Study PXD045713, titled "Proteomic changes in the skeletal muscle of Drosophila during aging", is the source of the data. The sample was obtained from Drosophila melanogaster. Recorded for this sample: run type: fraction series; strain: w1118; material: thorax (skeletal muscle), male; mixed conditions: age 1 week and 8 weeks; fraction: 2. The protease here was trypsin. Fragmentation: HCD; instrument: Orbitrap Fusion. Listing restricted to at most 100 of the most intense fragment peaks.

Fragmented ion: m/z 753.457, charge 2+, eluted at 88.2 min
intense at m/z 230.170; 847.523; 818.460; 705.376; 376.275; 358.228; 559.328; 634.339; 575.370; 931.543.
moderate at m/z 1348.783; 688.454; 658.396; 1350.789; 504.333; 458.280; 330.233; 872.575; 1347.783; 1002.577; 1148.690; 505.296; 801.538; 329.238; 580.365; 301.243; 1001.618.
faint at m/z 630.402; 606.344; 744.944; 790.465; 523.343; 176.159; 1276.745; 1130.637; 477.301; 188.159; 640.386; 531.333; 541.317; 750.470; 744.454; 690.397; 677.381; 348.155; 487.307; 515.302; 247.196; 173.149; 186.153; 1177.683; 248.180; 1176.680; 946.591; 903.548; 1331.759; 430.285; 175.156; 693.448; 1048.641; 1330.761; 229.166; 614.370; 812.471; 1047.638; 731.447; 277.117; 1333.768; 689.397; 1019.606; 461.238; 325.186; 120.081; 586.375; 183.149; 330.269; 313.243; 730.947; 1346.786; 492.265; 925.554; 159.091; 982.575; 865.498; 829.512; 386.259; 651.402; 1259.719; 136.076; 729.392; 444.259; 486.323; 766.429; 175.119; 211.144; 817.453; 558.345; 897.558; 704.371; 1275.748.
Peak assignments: Imm-F = 120.081 | tag ion = 230.170 | int. FE = 277.117 | a(1) = 330.233 | int. FEA = 348.155 | b(1) = 358.228 | y(1) = 376.275 | int. FEAL = 461.238 | a(2) = 477.301 | y(2)-H2O = 486.323 | y(2)-NH3 = 487.307 | y(2) = 504.333 | b(2) = 505.296 | y(3)-NH3 = 558.345 | y(3) = 575.370 | a(3) = 606.344 | b(3) = 634.339 | a(4) = 677.381 | y(4) = 688.454 | b(4) = 705.376 | parent-H2O++ = 744.454 | parent-NH3++ = 744.944 | a(5) = 790.465 | y(5) = 801.538 | b(5) = 818.460 | y(6) = 872.575 | a(6) = 903.548 | b(6) = 931.543 | y(7) = 1001.618 | b(7) = 1002.577 | b(8) = 1130.637 | y(8) = 1148.690
Proposed peptide: [+229.1629]-QFEALLAQK[+229.1629]
How sure: near certain
Runners-up: nothing close
Chemical formula: C64[13C]8H118N14[15N]2O18
Matched intensity: 59%
Protein: MAP/microtubule affinity-regulating kinase 3 (par-1, E1JGN0)
Taxon: Drosophila melanogaster
Residues whose order the peaks leave open: none
Probable second peptide in the scan: [+229.1629]-VETVPGLGFK[+229.1629], charge 2, m/z 752.96; its peaks: b(2) = 458.280 | y(2) = 523.343 | b(3) = 559.328 | y(3) = 580.365 | b(4) = 658.396 | y(4) = 693.448 | y(5) = 750.470 | b(6) = 812.471 | y(6) = 847.523 | b(7) = 925.554 | y(7) = 946.591 | b(8) = 982.575 | y(8) = 1047.638 | y(9) = 1176.680